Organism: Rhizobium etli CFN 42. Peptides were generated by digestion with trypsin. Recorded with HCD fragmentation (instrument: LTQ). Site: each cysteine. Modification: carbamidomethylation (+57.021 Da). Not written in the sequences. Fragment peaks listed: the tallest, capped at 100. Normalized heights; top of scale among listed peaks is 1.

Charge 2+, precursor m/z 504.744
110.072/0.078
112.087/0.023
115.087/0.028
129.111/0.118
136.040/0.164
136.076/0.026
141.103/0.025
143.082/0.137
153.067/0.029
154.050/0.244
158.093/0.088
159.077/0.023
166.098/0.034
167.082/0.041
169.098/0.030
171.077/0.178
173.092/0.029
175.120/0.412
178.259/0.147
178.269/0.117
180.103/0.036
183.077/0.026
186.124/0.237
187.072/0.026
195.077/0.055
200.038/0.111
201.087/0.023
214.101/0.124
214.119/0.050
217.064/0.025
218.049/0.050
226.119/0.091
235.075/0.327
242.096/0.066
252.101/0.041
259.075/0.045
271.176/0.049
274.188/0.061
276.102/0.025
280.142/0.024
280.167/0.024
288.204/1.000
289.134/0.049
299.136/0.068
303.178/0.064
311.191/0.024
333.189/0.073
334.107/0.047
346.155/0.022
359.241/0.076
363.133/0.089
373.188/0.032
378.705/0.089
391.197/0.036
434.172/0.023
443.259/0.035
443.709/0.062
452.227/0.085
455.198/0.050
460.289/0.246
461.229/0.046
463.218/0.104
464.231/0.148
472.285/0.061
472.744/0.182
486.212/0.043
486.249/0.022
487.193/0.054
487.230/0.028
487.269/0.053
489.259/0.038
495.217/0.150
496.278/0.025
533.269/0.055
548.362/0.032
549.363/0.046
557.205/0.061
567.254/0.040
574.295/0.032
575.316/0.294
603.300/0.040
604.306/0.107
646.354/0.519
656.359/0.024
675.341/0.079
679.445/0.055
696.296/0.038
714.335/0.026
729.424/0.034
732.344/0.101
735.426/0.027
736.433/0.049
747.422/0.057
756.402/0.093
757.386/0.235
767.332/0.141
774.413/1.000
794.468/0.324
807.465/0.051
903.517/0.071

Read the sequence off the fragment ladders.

The neutral mass is 1007.473 Da for the 2+ precursor at m/z 504.744.

With water plus a proton (19.018) as the starting point, the y ladder from the C-terminus reads:
y1 175.120: +156.102 = R
y2 288.204: +113.084 = L/I
y3 359.241: +71.037 = A
y4 460.289: +101.048 = T
y5 575.316: +115.027 = D
y6 646.354: +71.038 = A
y7 774.413: +128.059 = Q
From: last y ion; to: whole peptide (MH+); difference: 234.07 = possibly M(+15.99) + S (order not shown)

b series from the N-terminal end, starting value H+ (1.007):
b2 235.075: +234.068 = possibly M(+15.99) + S (order not shown)
b3 363.133: +128.058 = Q
b4 434.172: +71.039 = A

Sequence with mass gaps: {234.068}QADTALR. Leu and Ile weigh the same, so both are written L.

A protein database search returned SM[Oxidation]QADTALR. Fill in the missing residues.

- SM[Oxidation]: calculated 234.067, observed 234.068
Whole peptide: calculated 1007.471 Da, measured 1007.473.

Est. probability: 99%
Peak identities:
Imm-R-NH3	112.087
y1-NH3	158.093
int AD-CO	159.077
b2-CH4SO	171.077
int TA	173.092
y1	175.120
int AD	187.072
b2-H2O	217.064
b2	235.075
y2-NH3	271.176
int M[Oxidation]Q	276.102
y2	288.204
b3-CH4SO	299.136
y3	359.241
b3	363.133
y7-H2O 2+	378.705
b4	434.172
y4-NH3	443.259
y8-H2O 2+	452.227
y4	460.289
y8 2+	461.229
p-CH4SO 2+	472.744
y5	575.316
y6	646.354
y7-H2O	756.402
y7-NH3	757.386
y7	774.413